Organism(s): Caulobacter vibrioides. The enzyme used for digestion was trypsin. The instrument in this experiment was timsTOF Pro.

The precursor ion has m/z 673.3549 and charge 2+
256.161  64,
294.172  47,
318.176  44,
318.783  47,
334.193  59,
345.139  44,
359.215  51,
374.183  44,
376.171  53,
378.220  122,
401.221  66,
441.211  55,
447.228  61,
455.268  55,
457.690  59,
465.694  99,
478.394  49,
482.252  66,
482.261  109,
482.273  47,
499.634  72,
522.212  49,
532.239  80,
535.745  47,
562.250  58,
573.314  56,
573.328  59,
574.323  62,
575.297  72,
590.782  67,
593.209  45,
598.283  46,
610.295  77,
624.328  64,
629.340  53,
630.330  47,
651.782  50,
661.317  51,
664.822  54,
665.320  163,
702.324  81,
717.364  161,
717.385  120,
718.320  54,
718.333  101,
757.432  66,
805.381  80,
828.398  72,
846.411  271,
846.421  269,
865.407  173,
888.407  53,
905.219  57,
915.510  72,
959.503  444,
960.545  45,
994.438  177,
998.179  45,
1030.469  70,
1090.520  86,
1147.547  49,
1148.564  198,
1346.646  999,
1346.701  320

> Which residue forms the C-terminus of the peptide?
Lysine, symbol K.

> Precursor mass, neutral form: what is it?
Mass (neutral) 1344.695 Da, computed as (m/z − 1.00728) × 2.

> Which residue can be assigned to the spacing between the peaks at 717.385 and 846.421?
That is a gap of 129.036, so it matches glutamate (E) (residue mass 129.043).

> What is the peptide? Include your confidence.
1. VVGMIEGSDPTLK	99%

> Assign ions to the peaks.
573.328 -> y5, 717.385 -> y7, 846.421 -> y8, 959.503 -> y9, 1147.547 -> y11, 256.161 -> b3, 629.340 -> b6, 888.407 -> b9, 828.398 -> y8-H2O, 482.273 -> b5-H2O

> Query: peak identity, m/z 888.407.
At m/z 888.407: b9, corresponding to the first 9 residues (VVGMIEGSD), charge 1+.

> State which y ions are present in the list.
y5, y7, y8, y9 and y11.

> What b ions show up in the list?
b3, b6 and b9.

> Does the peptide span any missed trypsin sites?
There are none.